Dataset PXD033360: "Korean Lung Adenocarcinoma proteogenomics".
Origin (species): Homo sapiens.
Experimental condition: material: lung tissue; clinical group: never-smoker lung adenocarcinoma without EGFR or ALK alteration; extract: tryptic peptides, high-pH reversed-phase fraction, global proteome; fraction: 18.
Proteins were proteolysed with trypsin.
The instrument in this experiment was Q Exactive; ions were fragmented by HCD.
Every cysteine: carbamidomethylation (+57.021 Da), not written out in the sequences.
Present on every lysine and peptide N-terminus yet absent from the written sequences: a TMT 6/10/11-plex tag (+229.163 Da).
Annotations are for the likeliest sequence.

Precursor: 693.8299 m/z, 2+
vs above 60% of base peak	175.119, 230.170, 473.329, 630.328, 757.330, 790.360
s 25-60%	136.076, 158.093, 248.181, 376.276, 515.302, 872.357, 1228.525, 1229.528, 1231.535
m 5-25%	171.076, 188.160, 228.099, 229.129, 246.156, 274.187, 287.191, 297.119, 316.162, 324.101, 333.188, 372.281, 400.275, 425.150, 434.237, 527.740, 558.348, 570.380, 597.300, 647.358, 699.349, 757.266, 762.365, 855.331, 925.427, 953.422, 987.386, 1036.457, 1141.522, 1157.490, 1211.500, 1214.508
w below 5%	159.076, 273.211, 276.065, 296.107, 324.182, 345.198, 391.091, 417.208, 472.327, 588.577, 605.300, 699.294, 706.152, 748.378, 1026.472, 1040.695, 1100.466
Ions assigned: 175.12 is y1 +R, 246.16 is y2 +A, 333.19 is y3 +S, 434.24 is y4 +T, 597.30 is y5 +Y, 757.33 is y6 +C, 872.36 is y7 +D, 987.39 is y8 +D, 1100.47 is y9 +I, 287.19 is b1 +G, 400.28 is b2 +I, 515.30 is b3 +D, 630.33 is b4 +D, 790.36 is b5 +C, 953.42 is b6 +Y, 158.09 is y1-NH3, 229.13 is y2-NH3, 316.16 is y3-NH3, 417.21 is y4-NH3, 855.33 is y7-NH3, 1036.46 is b7-H2O, 372.28 is a2, 762.37 is a5, 925.43 is a6, 159.08 is internal SA, 276.07 is internal DC, 296.11 is internal CY-CO, 324.10 is internal CY, 391.09 is internal DDC, 425.15 is internal CYT, 136.08 is immonium Y, 230.17 is cleaved tag
Proposed peptide: GIDDCYTSAR 99%
PTMs: only the fixed ones
Monoisotopic mass: 1385.6448 Da
Mass error: +0.3 ppm
Explained intensity: 60%
Bonds covered: 9 of 9
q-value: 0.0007
From protein: Small ribosomal subunit protein uS5 (RPS2, P15880)
Residues: 218-227
Taxon: Homo sapiens
Peptide ends: one end was not made by the enzyme